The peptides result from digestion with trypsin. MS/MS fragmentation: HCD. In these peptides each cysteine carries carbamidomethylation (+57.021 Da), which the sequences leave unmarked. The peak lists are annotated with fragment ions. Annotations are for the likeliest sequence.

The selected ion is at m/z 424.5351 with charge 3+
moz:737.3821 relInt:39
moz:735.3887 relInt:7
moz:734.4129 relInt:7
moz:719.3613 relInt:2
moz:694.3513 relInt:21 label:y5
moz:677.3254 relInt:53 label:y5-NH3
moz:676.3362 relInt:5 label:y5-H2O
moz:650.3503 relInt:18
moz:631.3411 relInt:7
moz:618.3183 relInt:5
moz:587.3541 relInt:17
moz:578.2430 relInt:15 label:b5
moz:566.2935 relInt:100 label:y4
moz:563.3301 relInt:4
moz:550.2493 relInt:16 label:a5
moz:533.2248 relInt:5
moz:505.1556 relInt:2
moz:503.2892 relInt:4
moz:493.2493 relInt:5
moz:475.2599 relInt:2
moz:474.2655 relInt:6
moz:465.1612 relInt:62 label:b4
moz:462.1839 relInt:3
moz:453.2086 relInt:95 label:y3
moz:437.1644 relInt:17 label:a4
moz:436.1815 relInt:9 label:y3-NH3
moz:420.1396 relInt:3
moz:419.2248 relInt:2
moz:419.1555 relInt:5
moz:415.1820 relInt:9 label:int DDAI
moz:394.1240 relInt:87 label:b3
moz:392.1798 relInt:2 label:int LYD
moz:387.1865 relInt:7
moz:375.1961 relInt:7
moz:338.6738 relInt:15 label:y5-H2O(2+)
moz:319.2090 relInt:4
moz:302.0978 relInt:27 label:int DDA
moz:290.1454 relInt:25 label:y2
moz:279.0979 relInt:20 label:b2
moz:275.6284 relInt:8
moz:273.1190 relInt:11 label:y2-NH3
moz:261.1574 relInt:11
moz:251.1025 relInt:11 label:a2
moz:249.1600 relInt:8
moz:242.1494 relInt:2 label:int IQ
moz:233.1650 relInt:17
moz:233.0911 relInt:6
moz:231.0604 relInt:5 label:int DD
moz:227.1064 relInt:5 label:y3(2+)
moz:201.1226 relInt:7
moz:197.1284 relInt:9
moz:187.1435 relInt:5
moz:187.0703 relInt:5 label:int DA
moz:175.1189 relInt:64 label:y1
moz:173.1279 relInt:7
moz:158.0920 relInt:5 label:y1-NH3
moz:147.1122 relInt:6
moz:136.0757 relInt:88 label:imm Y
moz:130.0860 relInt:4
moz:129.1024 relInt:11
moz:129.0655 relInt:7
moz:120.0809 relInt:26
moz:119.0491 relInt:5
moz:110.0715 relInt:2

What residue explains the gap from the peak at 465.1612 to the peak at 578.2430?
The peaks are 113.0818 apart, matching leucine or isoleucine (L/I) with residue mass 113.0841.

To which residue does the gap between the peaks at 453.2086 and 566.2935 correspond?
Spacing 113.0849 -> leucine or isoleucine (L/I), residue mass 113.0841.

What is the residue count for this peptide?
10 residues.

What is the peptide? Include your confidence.
YDDAIQLYDR, probability 99%